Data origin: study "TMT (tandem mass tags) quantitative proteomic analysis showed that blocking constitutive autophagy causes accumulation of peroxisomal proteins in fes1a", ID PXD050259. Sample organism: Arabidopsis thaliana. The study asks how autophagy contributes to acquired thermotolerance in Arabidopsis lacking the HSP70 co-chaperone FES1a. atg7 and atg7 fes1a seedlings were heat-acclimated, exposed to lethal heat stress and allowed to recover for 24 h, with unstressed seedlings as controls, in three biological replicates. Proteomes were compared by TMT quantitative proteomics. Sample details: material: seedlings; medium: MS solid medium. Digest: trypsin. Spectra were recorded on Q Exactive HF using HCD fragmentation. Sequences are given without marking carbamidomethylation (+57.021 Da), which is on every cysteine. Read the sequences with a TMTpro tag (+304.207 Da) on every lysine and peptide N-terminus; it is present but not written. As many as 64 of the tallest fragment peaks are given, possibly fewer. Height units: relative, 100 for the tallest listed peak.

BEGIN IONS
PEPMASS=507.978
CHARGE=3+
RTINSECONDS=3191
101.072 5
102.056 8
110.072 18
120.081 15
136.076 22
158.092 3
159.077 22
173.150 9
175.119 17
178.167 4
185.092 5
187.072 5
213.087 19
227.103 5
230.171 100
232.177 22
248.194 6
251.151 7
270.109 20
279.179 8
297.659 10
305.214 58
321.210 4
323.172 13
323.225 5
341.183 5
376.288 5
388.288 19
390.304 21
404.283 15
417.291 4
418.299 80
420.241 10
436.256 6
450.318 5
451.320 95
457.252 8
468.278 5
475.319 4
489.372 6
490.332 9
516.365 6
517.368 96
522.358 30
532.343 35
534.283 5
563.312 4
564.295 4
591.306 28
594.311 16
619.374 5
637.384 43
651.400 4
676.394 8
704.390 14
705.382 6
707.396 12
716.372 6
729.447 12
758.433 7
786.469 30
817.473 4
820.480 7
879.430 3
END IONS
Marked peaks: 451.320 = y1+; 522.358 = y2+; 651.400 = y3+; 418.299 = b1+; 532.343 = b2+; 758.433 = b4+; 390.304 = a1+; 102.056 = imm. E; 305.214 = tag ion
Potential peptides:
  LNPELEAK (prob. 90%)
Precursor neutral mass: 1520.912 Da